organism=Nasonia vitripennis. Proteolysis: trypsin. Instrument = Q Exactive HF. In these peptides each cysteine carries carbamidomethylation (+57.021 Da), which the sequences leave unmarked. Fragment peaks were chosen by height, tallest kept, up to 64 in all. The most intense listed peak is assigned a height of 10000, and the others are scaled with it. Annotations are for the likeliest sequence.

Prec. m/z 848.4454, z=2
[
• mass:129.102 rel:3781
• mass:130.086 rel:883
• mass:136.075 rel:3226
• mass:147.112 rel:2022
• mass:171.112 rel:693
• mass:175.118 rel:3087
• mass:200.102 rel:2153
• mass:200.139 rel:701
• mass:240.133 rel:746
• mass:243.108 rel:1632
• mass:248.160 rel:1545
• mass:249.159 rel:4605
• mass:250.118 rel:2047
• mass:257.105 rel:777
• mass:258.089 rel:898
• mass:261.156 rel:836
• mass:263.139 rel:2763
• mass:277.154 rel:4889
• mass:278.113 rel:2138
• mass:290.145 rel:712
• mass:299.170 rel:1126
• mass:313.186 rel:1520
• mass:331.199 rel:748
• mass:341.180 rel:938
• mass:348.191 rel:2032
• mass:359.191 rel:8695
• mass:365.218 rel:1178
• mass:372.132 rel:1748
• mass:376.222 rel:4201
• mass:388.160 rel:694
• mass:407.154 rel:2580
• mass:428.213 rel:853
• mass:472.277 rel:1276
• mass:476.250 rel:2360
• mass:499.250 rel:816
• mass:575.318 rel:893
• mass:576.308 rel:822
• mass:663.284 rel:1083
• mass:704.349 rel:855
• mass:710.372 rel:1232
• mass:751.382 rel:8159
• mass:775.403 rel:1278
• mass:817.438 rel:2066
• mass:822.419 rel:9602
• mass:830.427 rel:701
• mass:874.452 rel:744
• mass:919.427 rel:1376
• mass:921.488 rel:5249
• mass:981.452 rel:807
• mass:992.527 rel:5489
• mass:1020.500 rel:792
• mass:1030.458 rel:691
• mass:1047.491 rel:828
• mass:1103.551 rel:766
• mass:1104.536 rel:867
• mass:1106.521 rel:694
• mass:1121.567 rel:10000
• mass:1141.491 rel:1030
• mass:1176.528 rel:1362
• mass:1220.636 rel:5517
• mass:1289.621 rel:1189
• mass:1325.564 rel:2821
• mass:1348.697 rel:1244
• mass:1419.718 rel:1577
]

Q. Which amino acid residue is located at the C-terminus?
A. Arginine, R.

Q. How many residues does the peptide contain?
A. 15 residues long.

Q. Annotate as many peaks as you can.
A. 175.118 y1; 290.145 y2; 751.382 y6; 822.419 y7; 921.488 y8; 992.527 y9; 1121.567 y10; 1220.636 y11; 1348.697 y12; 1419.718 y13; 710.372 y13++; 277.154 b2; 348.191 b3; 476.250 b4; 575.318 b5; 775.403 b7; 1103.551 y10-H2O; 1104.536 y10-NH3; 249.159 a2; 171.112 internal AV; 200.102 internal AQ; 299.170 internal AQV; 313.186 internal LAQ; 428.213 internal AQVE; 136.075 Y immonium

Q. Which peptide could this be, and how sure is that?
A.
1. YLAQVEAVAPNHLDR	99%

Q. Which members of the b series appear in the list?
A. b2, b3, b4, b5 and b7.

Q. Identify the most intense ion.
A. Ion y10 is the peak at m/z 1121.567: the last 10 residues (EAVAPNHLDR), charge 1+.